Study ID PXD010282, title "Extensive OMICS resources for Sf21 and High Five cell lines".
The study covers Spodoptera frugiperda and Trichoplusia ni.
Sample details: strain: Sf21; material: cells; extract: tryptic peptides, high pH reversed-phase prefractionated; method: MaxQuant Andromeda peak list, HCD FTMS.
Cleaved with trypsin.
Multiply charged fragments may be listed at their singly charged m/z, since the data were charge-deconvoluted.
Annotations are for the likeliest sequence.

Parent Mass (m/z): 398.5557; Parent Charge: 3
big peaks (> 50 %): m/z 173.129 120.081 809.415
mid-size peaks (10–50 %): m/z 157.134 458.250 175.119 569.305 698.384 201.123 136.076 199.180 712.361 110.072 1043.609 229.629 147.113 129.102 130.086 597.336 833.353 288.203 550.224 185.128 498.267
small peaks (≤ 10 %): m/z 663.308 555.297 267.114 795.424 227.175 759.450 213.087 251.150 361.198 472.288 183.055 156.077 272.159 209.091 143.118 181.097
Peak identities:
110.072	immonium H
129.102	y1-H2O
130.086	y1-NH3
147.113	y1
173.129	a2
201.123	b2
272.159	b3
550.224	internal-PDAEH
663.308	internal-PDAEHL
712.361	y6
809.415	y7
First choice: SLALPDAEHLK
Confidence: firm, 99%
Other contenders: nothing close
PTMs: none
Chemical formula: C53H88N14O17
Calculated monoisotopic mass: 1192.6452 Da
Explained intensity: 39%
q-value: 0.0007
Precursor neutral mass: 1192.645 Da
Stretches of unproven order: S1-L2, D6-L10